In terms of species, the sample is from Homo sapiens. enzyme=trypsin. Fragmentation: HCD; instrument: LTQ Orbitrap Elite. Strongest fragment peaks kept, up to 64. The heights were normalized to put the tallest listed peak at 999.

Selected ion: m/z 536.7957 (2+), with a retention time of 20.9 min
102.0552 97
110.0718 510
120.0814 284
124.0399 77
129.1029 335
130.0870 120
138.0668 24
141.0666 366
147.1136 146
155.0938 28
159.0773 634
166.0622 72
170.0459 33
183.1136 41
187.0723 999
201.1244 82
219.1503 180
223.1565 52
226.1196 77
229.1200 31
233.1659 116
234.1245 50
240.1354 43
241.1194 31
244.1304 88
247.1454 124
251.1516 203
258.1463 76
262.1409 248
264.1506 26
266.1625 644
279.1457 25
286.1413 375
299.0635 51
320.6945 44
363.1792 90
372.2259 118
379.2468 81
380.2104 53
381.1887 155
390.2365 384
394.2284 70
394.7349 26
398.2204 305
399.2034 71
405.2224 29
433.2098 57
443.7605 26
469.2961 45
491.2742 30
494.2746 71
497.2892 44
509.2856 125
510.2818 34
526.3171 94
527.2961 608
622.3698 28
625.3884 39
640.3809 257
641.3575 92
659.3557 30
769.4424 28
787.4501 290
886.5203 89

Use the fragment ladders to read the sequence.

Precursor neutral mass is 1071.577 Da (m/z 536.7957, charge state 2+).

y series, read from the C-terminus, beginning at water plus a proton (19.018):
y1 147.1136: +128.0958 = K
y2 262.1409: +115.0273 = D
y3 390.2365: +128.0956 = K
y4 527.2961: +137.0596 = H
y5 640.3809: +113.0848 = L/I
y6 787.4501: +147.0692 = F
y7 886.5203: +99.0702 = V
The gap from the last y ion to the whole peptide (MH+) is 186.06, which corresponds to perhaps W, or A + D, or E + G (order unknown)

Reading the b ions from the N-terminus, with a proton (1.007) as the start:
b 187.0723: +186.0650 = perhaps W, or A + D, or E + G (order unknown)
b 286.1413: +99.0690 = V
b 433.2098: +147.0685 = F

Reading, N- to C-terminus: {186.0650}VFLHKDK (unresolved stretches are given as masses). L stands for leucine or isoleucine, which have the same mass.

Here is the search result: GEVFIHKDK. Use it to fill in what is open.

186.0650: GE, 186.064 by calculation
Its calculated mass is 1071.571 Da, and the precursor gives 1071.577.

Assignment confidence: almost certain, 99%
Peak annotations:
102.0552: E immonium
110.0718: H immonium
120.0814: F immonium
129.1029: y1-18
130.0870: y1-17
147.1136: y1
159.0773: a2
187.0723: b2
201.1244: internal EV-28
219.1503: internal VF-28
223.1565: internal IH-28
229.1200: internal EV
244.1304: y2-18
247.1454: internal VF
251.1516: internal IH
258.1463: a3
262.1409: y2
264.1506: y4^2
266.1625: internal HK
286.1413: b3
320.6945: y5^2
372.2259: y3-18
379.2468: internal IHK
381.1887: internal HKD
390.2365: y3
394.2284: y6^2
398.2204: internal FIH
433.2098: b4
443.7605: y7^2
494.2746: internal IHKD
497.2892: internal VFIH
509.2856: y4-18
526.3171: internal FIHK
527.2961: y4
622.3698: y5-18
640.3809: y5
769.4424: y6-18
787.4501: y6
886.5203: y7